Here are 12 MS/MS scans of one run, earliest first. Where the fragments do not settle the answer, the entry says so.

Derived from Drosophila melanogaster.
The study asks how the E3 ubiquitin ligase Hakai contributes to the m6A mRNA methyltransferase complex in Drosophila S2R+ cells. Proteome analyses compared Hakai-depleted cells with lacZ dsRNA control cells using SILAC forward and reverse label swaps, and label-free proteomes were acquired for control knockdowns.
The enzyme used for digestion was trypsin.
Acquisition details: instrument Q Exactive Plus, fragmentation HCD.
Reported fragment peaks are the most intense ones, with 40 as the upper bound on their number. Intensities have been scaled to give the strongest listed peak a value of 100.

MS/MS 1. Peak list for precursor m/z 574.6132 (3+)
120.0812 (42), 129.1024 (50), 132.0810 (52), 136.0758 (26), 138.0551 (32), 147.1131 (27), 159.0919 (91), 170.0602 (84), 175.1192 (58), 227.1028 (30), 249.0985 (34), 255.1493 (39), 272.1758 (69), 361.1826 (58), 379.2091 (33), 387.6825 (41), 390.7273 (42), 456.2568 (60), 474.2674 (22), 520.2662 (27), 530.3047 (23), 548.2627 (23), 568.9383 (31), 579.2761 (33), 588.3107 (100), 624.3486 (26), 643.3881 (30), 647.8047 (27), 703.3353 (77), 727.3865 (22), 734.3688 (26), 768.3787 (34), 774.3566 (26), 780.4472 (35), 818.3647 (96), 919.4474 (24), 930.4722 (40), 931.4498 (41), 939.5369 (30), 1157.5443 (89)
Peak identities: y1 = 175.12, y3 = 361.18, y4 = 474.27, y6 = 588.31, y7 = 703.34, y8 = 818.36, y9 = 931.45, y11 = 1157.54, y11++ = 579.28, y12++ = 647.80, y14++ = 768.38, b14++ = 774.36, y4-H2O = 456.26, b4-NH3 = 548.26, b6-NH3++ = 387.68, a2 = 272.18, prec-NH3+++ = 568.94, int(PE) = 227.10, int(LQH) = 379.21, Imm-W = 159.09
Sequences that fit:
  WLQHPEIN[Deamidated]DGGLGER: confident, 99%
Calculated mass: 1720.8169 Da | Source protein: Vinculin (Vinc, O46037) | Location: 395-409 | Species: Drosophila melanogaster

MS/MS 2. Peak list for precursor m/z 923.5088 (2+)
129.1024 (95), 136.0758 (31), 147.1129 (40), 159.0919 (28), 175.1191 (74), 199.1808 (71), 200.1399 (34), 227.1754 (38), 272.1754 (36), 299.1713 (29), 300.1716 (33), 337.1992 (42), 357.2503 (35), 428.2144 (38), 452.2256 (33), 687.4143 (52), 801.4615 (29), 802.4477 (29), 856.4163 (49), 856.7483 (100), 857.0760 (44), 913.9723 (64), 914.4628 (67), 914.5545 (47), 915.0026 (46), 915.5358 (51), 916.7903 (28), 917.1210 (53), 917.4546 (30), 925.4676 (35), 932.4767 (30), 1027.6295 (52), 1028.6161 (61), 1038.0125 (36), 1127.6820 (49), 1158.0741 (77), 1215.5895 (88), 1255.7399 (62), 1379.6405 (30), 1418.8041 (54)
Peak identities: y1 = 147.11, y3 = 357.25, y6 = 687.41, y7 = 802.45, y8 = 915.54, y9 = 1028.62, y10 = 1127.68, y11 = 1255.74, y12 = 1418.80, b3 = 299.17, b4 = 428.21, y1-H2O = 129.10, b8-NH3 = 914.46, prec-NH3++ = 915.00, Imm-Y = 136.08
Sequences that fit:
  IGQEYQVILN[Deamidated]SSRPLK: likely, 80%

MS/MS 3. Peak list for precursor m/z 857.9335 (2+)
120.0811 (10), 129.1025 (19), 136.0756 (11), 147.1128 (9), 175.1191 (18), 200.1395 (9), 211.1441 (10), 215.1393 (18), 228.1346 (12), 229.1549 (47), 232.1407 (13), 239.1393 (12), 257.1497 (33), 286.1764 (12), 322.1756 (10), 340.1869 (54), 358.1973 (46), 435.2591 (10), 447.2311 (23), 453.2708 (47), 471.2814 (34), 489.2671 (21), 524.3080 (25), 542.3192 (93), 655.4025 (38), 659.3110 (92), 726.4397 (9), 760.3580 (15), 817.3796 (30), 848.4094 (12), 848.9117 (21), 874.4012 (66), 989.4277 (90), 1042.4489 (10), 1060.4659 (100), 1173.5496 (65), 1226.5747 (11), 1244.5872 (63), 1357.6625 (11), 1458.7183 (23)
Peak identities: y1 = 175.12, y2 = 232.14, y4 = 447.23, y6 = 659.31, y7 = 760.36, y8 = 817.38, y9 = 874.40, y10 = 989.43, y11 = 1060.47, y12 = 1173.55, y13 = 1244.59, y14 = 1357.66, y15 = 1458.72, b2 = 257.15, b3 = 358.20, b4 = 471.28, b5 = 542.32, b6 = 655.40, b7 = 726.44, y11-H2O = 1042.45, y13-H2O = 1226.57, b2-H2O = 239.14, b3-H2O = 340.19, b4-H2O = 453.27, b5-H2O = 524.31, a2 = 229.15, int(IT) = 215.14, int(TIA) = 286.18
Sequences that fit:
  [Acetyl]-TITIALADGGTPDNTGR: probable, 85%
Calculated mass: 1713.8533 Da | Source protein: Alanine--tRNA ligase, cytoplasmic (AlaRS, Q9VLM8) | Location: 303-319 | Species: Drosophila melanogaster

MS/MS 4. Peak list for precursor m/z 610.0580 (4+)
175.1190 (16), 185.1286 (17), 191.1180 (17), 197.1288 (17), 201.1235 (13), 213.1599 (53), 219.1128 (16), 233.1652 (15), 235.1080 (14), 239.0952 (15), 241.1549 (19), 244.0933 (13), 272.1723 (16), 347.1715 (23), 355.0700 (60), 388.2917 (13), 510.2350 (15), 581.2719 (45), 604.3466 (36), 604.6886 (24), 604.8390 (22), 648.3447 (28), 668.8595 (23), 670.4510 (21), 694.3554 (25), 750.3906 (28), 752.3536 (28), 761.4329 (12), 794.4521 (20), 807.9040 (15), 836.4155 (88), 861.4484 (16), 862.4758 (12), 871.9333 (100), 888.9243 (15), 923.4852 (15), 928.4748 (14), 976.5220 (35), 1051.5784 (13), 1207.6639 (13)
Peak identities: y3 = 388.29, y8 = 923.49, y9 = 1051.58, y11 = 1207.66, y12++ = 668.86, y13++ = 750.39, y14++ = 807.90, y15++ = 836.42, y16++ = 871.93, y17++ = 928.47, b2 = 219.11, b3 = 347.17, b4 = 510.24, b5 = 581.27, b6 = 694.36, a2 = 191.12, int(AI) = 185.13, int(YA) = 235.11, int(AGD) = 244.09
Sequences that fit:
  FAQYAIAGDYEGVKEFGSDLKK picked at isotope +1: confident, 99%
Calculated mass: 2435.2009 Da | Source protein: Protein stoned-B (stnB, Q24212) | Location: 834-855 | Species: Drosophila melanogaster

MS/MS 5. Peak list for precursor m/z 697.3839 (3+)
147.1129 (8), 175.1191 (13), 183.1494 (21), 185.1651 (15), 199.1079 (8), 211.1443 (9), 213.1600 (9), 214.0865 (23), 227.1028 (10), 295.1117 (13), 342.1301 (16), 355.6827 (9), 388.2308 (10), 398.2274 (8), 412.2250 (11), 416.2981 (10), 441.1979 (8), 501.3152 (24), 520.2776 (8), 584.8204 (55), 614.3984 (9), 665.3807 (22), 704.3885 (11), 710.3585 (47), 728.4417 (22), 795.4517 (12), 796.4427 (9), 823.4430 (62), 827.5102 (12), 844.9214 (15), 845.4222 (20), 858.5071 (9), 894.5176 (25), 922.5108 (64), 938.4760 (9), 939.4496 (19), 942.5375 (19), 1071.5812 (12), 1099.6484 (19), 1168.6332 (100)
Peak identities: y1 = 175.12, y3 = 388.23, y4 = 501.32, y5 = 614.40, y6 = 728.44, y7 = 827.51, y8 = 942.54, y9 = 1071.58, y10 = 1168.63, y10++ = 584.82, b7 = 710.36, b7++ = 355.68, b8 = 823.44, b8++ = 412.23, b9 = 922.51, a8 = 795.45, a9 = 894.52, int(IV-CO) = 185.17, int(PE-CO) = 199.11, int(IV) = 213.16, int(PE) = 227.10, int(PED) = 342.13, int(VPED) = 441.20
Sequences that fit:
  RQPN[Deamidated]GVGIVPEDVNIIVNR: likely, 80%
  RQ[Deamidated]PNGVGIVPEDVNIIVNR: unlikely, 15%

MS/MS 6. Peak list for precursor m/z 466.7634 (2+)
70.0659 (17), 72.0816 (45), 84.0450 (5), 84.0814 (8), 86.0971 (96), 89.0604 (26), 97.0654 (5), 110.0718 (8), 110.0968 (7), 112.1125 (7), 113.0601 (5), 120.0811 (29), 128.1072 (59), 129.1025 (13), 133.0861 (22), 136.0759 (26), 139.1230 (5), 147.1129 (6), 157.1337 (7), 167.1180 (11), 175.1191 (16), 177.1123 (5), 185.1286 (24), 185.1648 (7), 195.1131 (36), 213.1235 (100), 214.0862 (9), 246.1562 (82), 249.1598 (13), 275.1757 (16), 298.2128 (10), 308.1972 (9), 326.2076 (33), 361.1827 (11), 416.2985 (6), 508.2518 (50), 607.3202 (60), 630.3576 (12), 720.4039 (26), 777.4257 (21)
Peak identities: y1 = 175.12, y2 = 246.16, y3 = 361.18, y4 = 508.25, y5 = 607.32, y6 = 720.40, y7 = 777.43, b2 = 213.12, b3 = 326.21, b2-H2O = 195.11, b3-H2O = 308.20, a1 = 128.11, a2 = 185.13, a3 = 298.21, Imm-V = 72.08, Imm-L/I = 86.10, Imm-F = 120.08
Sequences that fit:
  [Acetyl]-LGLVFDAR: probable, 85%
Calculated mass: 931.5127 Da | Source protein: UDP-glucose:glycoprotein glucosyltransferase (Uggt, Q09332) | Location: 518-525 | Species: Drosophila melanogaster

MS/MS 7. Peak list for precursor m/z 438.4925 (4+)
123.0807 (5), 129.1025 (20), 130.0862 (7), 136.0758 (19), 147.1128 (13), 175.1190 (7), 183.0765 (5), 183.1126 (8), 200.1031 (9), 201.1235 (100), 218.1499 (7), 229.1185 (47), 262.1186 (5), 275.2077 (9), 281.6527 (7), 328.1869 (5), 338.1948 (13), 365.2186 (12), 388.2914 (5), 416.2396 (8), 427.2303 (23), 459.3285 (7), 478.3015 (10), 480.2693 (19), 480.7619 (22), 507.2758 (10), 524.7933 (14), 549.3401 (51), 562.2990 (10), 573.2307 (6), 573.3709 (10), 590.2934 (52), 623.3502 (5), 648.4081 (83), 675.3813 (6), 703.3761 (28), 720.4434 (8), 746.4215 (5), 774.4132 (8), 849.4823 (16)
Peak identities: y1 = 147.11, y2 = 275.21, y3 = 388.29, y4 = 459.33, y5 = 573.37, y6 = 720.44, y7 = 849.48, y9++ = 524.79, b3 = 427.23, b4 = 590.29, b5 = 703.38, b6 = 774.41, y1-H2O = 129.10, y1-NH3 = 130.09, y7-H2O++ = 416.24, y8-H2O++ = 480.27, y8-NH3++ = 480.76, a4 = 562.30, a5 = 675.38, a6 = 746.42, Imm-Y = 136.08
Sequences that fit:
  [Acetyl]-LRDYLAQEFNALKK: probable, 85%
Calculated mass: 1749.9414 Da

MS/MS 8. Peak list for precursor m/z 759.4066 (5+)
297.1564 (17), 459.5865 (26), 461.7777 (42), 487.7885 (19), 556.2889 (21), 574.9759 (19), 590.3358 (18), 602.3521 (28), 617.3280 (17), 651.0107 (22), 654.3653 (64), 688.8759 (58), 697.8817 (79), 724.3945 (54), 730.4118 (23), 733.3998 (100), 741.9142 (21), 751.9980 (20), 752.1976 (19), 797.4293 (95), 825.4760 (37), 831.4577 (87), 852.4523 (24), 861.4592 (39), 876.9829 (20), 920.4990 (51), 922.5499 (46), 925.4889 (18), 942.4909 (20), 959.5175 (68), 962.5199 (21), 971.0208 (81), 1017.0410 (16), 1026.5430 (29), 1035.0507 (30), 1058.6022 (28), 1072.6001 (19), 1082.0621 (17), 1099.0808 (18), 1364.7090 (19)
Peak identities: y5 = 602.35, y6 = 730.41, y7 = 831.46, y8 = 959.52, y9 = 1072.60, y11 = 1364.71, y14++ = 876.98, y15++ = 920.50, y16++ = 971.02, y17++ = 1035.05, y18++ = 1099.08, b5 = 556.29, b7 = 825.48, b11++ = 590.34, b12++ = 654.37, b13++ = 697.88, b14++ = 733.40, b15++ = 797.43, b16++ = 861.46, b17++ = 925.49, b17+++ = 617.33, b18+++ = 651.01, b23+++ = 852.45, y8-NH3 = 942.49, y17-NH3++ = 1026.54, b9-NH3 = 962.52, b13-H2O++ = 688.88, b14-H2O++ = 724.39
Sequences that fit:
  SFAHLLRPGSLQSAQQQTSFLKEYIQTQNELVK picked at isotope +3: confident, 99%
Calculated mass: 3788.9850 Da

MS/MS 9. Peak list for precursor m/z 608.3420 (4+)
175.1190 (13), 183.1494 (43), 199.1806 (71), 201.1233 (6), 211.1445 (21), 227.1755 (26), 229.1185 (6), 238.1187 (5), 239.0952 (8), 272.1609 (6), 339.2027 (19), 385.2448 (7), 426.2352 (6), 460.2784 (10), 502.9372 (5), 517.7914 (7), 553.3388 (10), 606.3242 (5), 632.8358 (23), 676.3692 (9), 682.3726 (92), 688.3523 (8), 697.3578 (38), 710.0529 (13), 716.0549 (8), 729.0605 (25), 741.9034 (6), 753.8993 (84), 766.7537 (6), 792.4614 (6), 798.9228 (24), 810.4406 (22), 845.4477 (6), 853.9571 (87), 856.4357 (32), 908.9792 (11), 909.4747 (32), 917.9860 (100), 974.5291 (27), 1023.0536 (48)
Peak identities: y1 = 175.12, y7++ = 460.28, y8++ = 517.79, y10++ = 632.84, y11++ = 697.36, y12++ = 753.90, y12+++ = 502.94, y13++ = 810.44, y14++ = 853.96, y15++ = 917.99, y16++ = 974.53, y17++ = 1023.05, y17+++ = 682.37, y18+++ = 716.05, b2 = 227.18, b4 = 385.24, y11-H2O++ = 688.35, y14-NH3++ = 845.45, y15-H2O++ = 908.98, y15-NH3++ = 909.47, b8-H2O = 792.46, a2 = 199.18, int(PI-CO) = 183.15, int(SI) = 201.12, int(PI) = 211.14, int(LGT) = 272.16, int(PIQ) = 339.20, int(PIQS) = 426.24
Sequences that fit:
  ILGTPIQSIIETEDRKLFAER picked at isotope +1: confident, 99%
Calculated mass: 2428.3326 Da | Source protein: Multifunctional protein r (r, P05990) | Location: 511-531 | Species: Drosophila melanogaster

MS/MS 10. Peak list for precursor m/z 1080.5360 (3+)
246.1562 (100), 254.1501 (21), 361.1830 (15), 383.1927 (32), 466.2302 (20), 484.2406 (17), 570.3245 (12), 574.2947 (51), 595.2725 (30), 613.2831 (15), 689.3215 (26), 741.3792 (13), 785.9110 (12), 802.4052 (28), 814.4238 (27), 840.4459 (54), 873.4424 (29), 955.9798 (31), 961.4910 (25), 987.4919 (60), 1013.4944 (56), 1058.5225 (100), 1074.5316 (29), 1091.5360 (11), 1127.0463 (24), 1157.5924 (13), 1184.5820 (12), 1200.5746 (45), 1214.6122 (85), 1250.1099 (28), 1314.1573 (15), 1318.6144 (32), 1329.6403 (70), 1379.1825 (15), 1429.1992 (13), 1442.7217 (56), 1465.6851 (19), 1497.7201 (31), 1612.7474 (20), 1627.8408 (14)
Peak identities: y2 = 246.16, y3 = 361.18, y5 = 574.29, y6 = 689.32, y7 = 802.41, y8 = 873.44, y9 = 987.49, y10 = 1058.52, y11 = 1157.59, y12 = 1214.61, y13 = 1329.64, y14 = 1442.72, y15++ = 785.91, y16 = 1627.84, y16++ = 814.42, y18++ = 961.49, y22++ = 1200.57, y23++ = 1250.11, y24++ = 1314.16, y26++ = 1429.20, b3 = 254.15, b4 = 383.19, b5 = 484.24, b6 = 613.28, b7 = 741.38, b8 = 840.45, b12 = 1318.61, b13 = 1465.69, b14 = 1612.75, b17++ = 955.98, b18++ = 1013.49, b20++ = 1091.54, b28++ = 1497.72, b5-H2O = 466.23, b6-H2O = 595.27
Sequences that fit:
  [Delta:H(2)C(2)]-VGAETEKVFSEDFFGKLDGVANALDNVDAR: likely, 75%

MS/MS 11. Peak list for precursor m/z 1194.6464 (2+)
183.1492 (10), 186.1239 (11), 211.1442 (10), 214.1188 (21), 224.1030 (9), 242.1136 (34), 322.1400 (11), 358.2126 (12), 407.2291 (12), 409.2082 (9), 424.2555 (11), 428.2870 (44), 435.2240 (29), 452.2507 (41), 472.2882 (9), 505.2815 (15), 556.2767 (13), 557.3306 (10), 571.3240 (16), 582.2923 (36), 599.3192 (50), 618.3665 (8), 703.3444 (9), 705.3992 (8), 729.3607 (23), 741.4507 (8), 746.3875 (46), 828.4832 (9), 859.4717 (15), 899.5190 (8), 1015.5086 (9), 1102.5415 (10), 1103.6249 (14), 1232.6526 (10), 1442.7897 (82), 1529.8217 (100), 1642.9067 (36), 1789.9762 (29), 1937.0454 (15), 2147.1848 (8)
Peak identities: y4 = 428.29, y5 = 557.33, y7 = 741.45, y8 = 828.48, y9 = 899.52, y12 = 1232.65, y14 = 1442.79, y15 = 1529.82, y16 = 1642.91, y17 = 1789.98, y18 = 1937.05, y20 = 2147.18, b2 = 242.11, b4 = 452.25, b5 = 599.32, b6 = 746.39, b7 = 859.47, b2-H2O = 224.10, b3-NH3 = 322.14, b4-NH3 = 435.22, b5-NH3 = 582.29, b6-NH3 = 729.36, a2 = 214.12, a4 = 424.26, a5 = 571.32, int(PI-CO) = 183.15, int(PI) = 211.14, int(PIF) = 358.21, int(PIFF) = 505.28, int(PIFFI) = 618.37, int(PIFFIS) = 705.40
Sequences that fit:
  [Delta:H(2)C(2)]-QSPIFFISPIEGFASALEPLAK: probable, 85%
Calculated mass: 2387.2777 Da | Source protein: Fatty acid synthase (FASN1, B7Z001) | Location: 2284-2305 | Species: Drosophila melanogaster

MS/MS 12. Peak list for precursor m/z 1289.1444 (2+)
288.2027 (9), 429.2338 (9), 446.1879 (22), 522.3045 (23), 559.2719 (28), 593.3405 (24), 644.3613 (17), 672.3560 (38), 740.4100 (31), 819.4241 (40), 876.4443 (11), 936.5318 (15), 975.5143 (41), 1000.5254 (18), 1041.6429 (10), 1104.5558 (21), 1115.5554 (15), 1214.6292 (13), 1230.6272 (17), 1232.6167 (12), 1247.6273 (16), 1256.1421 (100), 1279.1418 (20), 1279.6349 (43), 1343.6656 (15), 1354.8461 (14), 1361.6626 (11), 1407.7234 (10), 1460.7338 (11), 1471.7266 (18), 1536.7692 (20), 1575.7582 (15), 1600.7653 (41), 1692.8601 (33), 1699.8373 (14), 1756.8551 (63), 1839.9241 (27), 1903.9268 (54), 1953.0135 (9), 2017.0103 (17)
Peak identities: y2 = 288.20, y4 = 522.30, y5 = 593.34, y6 = 740.41, y8 = 1000.53, y9 = 1115.56, y10 = 1214.63, y11 = 1343.67, y12 = 1471.73, y13 = 1600.77, y14 = 1699.84, y15 = 1756.86, y16 = 1903.93, y17 = 2017.01, y21++ = 1230.63, b4 = 446.19, b5 = 559.27, b6 = 672.36, b7 = 819.42, b8 = 876.44, b9 = 975.51, b10 = 1104.56, b11 = 1232.62, b12 = 1361.66, b13 = 1460.73, b14 = 1575.76, y8-CH4SO = 936.53, y12-CH4SO = 1407.72, y13-CH4SO = 1536.77, y15-CH4SO = 1692.86, y16-CH4SO = 1839.92, y17-CH4SO = 1953.01, a6 = 644.36, prec-CH4SO++ = 1256.14, prec-H2O++ = 1279.14, prec-NH3++ = 1279.63, int(SDLL) = 429.23
Sequences that fit:
  DKSDLLFGVEQEVDM[Oxidation]IFASFIR picked at isotope +2: confident, 99%
Calculated mass: 2574.2676 Da | Source protein: Pyruvate kinase (Pyk, O62619) | Location: 228-249 | Species: Drosophila melanogaster